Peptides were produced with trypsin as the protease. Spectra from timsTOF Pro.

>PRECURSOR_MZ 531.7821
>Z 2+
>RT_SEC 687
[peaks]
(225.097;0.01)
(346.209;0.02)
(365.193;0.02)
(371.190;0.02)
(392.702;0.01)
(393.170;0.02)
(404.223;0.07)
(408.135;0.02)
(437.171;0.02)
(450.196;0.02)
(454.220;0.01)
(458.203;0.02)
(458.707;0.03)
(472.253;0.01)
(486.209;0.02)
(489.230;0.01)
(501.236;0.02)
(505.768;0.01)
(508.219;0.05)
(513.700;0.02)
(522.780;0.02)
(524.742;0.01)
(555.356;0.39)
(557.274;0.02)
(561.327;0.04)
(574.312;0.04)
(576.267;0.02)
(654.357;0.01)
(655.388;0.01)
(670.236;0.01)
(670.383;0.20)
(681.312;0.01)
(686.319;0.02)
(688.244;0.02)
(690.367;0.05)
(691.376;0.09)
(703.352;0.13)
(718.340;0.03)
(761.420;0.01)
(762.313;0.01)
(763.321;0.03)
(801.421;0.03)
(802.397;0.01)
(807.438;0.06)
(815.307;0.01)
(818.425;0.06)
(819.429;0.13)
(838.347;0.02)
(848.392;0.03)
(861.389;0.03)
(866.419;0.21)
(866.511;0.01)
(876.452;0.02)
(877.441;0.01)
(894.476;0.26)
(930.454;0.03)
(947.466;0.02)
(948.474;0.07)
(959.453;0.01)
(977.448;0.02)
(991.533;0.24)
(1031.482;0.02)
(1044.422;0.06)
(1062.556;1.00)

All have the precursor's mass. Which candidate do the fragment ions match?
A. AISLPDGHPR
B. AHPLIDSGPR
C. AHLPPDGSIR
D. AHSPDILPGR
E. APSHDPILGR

(E)
Counting the matched b and y ions gives 2 for A, 1 for B, 1 for C, 4 for D and 8 for E.

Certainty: 99%
Peaks accounted for: 404.223 = y7^2; 437.171 = internal PSHD; 508.219 = b5; 522.780 = precursor-H2O^2; 555.356 = y5; 670.383 = y6; 718.340 = b7; 807.438 = y7; 876.452 = y8-H2O; 877.441 = y8-NH3; 894.476 = y8; 991.533 = y9; 1062.556 = precursor
Further peaks fit a co-eluting peptide: IEQETATLR, 2+, precursor 530.78. Ions: 371.190 = b3; 561.327 = y5; 690.367 = y6; 818.425 = y7; 947.466 = y8